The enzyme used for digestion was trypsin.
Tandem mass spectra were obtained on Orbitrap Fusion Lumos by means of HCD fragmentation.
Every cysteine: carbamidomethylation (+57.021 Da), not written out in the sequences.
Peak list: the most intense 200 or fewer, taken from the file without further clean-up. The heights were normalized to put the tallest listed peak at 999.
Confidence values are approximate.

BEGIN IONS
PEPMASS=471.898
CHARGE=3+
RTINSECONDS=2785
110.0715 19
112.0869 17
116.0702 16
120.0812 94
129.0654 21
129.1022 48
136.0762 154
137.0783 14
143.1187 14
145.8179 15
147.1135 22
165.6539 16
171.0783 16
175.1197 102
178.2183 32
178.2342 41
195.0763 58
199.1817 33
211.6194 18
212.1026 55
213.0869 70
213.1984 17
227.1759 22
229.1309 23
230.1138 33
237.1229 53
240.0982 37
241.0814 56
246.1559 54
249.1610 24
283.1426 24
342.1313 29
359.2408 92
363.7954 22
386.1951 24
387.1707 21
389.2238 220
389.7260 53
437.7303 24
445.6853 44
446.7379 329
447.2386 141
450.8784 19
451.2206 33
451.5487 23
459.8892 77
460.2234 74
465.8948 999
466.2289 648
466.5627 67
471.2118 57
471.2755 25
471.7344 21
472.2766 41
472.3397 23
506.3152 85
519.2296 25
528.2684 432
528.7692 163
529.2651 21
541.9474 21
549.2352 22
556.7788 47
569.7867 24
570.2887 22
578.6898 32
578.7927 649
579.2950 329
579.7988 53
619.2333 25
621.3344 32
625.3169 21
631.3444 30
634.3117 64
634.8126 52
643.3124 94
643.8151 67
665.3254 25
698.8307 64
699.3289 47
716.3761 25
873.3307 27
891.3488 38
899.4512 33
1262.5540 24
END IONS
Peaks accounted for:
- 112.0869: immonium R-NH3
- 120.0812: immonium F
- 136.0762: immonium Y
- 137.0783: immonium Y isotope
- 175.1197: y1
- 229.1309: y2-NH3
- 230.1138: a2
- 240.0982: b2-H2O
- 241.0814: b2-NH3
- 246.1559: y2
- 342.1313: b3-NH3
- 359.2408: y3
- 386.1951: y9+++
- 389.2238: y6++
- 389.7260: y6++ isotope
- 437.7303: y7-H2O++
- 445.6853: b7-H2O++
- 446.7379: y7++
- 447.2386: y7++ isotope
- 465.8948: p-H2O+++
- 466.2289: p-H2O+++ isotope
- 466.5627: p-H2O+++ 2nd isotope
- 506.3152: y4
- 519.2296: b8-H2O++
- 528.2684: y8++
- 528.7692: y8++ isotope
- 569.7867: y9-H2O++
- 570.2887: y9-H2O++ isotope
- 578.7927: y9++
- 579.2950: y9++ isotope
- 579.7988: y9++ 2nd isotope
- 619.2333: b5-H2O
- 621.3344: y5
- 634.3117: y10-H2O++
- 634.8126: y10-H2O++ isotope
- 643.3124: y10++
- 643.8151: y10++ isotope
- 891.3488: b7-NH3
Interpretation: QETYDRDFLAR
Confidence: very strong, 99%
Mods: none; Elemental formula: C61H92N18O21; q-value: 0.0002; Precursor neutral mass: 1412.672 Da; Residues the ladder does not order: none